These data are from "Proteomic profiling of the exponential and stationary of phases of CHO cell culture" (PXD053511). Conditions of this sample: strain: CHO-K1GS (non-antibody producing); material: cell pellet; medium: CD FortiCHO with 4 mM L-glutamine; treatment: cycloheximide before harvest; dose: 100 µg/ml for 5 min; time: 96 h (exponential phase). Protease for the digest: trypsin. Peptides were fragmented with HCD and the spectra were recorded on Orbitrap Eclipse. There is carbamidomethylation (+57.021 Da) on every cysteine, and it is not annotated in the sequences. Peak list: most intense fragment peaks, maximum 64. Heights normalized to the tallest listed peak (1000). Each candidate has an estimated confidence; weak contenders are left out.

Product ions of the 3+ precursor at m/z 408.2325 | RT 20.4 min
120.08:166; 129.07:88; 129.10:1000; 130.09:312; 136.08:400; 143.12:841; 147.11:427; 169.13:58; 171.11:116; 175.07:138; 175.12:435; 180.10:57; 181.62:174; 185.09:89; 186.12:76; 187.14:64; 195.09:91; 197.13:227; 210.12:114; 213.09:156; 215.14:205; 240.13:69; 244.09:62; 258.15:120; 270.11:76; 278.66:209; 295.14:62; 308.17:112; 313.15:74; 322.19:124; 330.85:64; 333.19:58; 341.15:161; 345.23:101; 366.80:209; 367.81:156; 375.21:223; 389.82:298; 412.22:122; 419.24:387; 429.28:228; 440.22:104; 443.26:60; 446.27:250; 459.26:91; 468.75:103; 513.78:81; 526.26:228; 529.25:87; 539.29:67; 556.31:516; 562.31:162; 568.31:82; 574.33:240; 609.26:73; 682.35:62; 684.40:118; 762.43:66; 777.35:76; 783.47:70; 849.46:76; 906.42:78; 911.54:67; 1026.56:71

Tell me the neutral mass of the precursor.
Using (m/z − 1.00728) × 3, the mass is 1221.676 Da.

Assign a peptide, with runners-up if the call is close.
VPDGAVKPPTNK
Confidence: confident, 99%
Lower-ranked matches: none found

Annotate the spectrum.
y1 +K 147.11, y4 +PTN 459.26, y5 +P 556.31, y5++ 278.66, y6 +K 684.40, y7 +V 783.47, y9 +GA 911.54, y10 +D 1026.56, y10++ 513.78, y11++ +P 562.31, y11+++ 375.21, b2 +VP 197.13, b5 +DGA 440.22, b6 +V 539.29, y1-H2O 129.10, y1-NH3 130.09, y8-NH3++ 419.24, a2 169.13, a5 412.22, internal DGA 244.09, internal PDG 270.11, internal PTN-H2O 295.14, internal PTN 313.15, internal PDGA 341.15, internal PDGAVK 568.31